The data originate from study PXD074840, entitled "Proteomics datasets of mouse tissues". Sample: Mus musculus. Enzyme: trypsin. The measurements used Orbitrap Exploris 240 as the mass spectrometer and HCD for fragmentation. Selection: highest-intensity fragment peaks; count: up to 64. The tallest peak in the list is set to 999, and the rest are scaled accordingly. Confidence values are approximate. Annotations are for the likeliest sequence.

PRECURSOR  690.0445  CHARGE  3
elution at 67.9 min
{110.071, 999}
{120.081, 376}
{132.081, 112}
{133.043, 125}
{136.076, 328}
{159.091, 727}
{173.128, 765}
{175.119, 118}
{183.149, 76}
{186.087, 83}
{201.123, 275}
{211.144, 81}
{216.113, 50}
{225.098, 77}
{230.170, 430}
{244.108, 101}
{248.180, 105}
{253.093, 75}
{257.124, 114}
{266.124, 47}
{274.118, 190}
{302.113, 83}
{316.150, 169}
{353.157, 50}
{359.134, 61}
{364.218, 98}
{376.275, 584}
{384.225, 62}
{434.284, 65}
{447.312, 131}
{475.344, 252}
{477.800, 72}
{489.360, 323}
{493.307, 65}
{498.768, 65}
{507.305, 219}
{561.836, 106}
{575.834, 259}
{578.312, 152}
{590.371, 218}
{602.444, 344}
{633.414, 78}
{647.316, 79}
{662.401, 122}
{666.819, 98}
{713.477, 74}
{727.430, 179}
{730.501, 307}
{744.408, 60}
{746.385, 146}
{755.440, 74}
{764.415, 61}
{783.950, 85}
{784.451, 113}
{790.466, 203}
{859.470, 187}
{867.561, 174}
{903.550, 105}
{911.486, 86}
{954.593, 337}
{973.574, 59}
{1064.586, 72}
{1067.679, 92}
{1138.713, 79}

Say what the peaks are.
376.275 y1 +K[+229.1629], 489.360 y2 +L, 602.444 y3 +L, 730.501 y4 +Q, 867.561 y5 +H, 434.284 y5++, 954.593 y6 +S, 477.800 y6++, 1067.679 y7 +I, 1138.713 y8 +A, 662.401 y10++ +GQ, 755.440 y11++ +W, 783.950 y12++ +G, 201.123 b2 +SL, 316.150 b3 +D, 713.477 y4-NH3, 173.128 a2, 186.087 internal GQ, 216.113 internal WG-CO, 225.098 internal SH, 244.108 internal WG, 257.124 internal GQA, 266.124 internal HQ, 274.118 internal DW-CO, 302.113 internal DW, 353.157 internal SHQ, 359.134 internal DWG, 110.071 immonium H, 159.091 immonium W, 230.170 tag ion, 784.451 y12++ isotope

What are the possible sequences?
SLDWGWGQAISHQLLK[+229.1629]
Posterior probability: 0.99

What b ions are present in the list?
b2 and b3.

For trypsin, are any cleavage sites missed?
There are none.

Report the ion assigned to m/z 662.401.
Ion y10++ is the peak at m/z 662.401: the last 10 residues (GQAISHQLLK), charge 2+.